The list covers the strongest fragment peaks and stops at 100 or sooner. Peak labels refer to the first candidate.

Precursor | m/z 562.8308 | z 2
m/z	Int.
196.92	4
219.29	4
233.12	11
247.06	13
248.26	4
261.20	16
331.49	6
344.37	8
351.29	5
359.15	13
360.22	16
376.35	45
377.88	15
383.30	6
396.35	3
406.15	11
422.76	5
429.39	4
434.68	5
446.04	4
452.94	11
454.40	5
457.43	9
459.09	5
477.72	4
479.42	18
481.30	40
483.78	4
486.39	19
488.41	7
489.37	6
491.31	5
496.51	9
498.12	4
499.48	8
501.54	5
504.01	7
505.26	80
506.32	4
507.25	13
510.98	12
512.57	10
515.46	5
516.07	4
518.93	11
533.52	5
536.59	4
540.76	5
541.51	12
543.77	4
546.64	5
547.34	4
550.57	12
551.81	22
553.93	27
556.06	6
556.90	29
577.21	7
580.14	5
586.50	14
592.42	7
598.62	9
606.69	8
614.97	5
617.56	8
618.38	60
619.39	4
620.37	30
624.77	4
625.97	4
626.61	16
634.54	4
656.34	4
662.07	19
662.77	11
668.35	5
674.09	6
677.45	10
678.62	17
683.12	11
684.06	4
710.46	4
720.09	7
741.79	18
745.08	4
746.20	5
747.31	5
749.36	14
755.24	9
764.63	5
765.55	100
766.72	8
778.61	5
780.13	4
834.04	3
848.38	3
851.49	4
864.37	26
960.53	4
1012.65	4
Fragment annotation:
376.35  y1 +K(+229.16)
505.26  y2 +E
618.38  y3 +L
765.55  y4 +F
481.30  y6(2+) +PV
261.20  b2 +YP
360.22  b3 +V
507.25  b4 +F
620.37  b5 +L
749.36  b6 +E
233.12  a2
553.93  precursor-18(2+)
506.32  y2 M+1
619.39  y3 M+1
766.72  y4 M+1
Peptide: YPVFLEK(+229.16)
Conf.: 99%
Molecular formula: C53[13C]4H86N9[15N]O13; Calculated mass: 1123.6480 Da; Mass error: -0.9 ppm; Protein match: 26S proteasome non-ATPase regulatory subunit 5 (Psmd5, Q8BJY1); Residues: 293-299

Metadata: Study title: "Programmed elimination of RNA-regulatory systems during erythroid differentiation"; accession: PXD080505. Species in the dataset: Homo sapiens and Mus musculus. The sample: material: sorted blood reticulocytes; method: TMT multiplexed, SPS-MS3 with FAIMS; fraction: BPRP fraction 05. The protease used was trypsin. Which fragmentation method? CID. Low-resolution MS/MS; allow 0.5 m/z on fragment masses.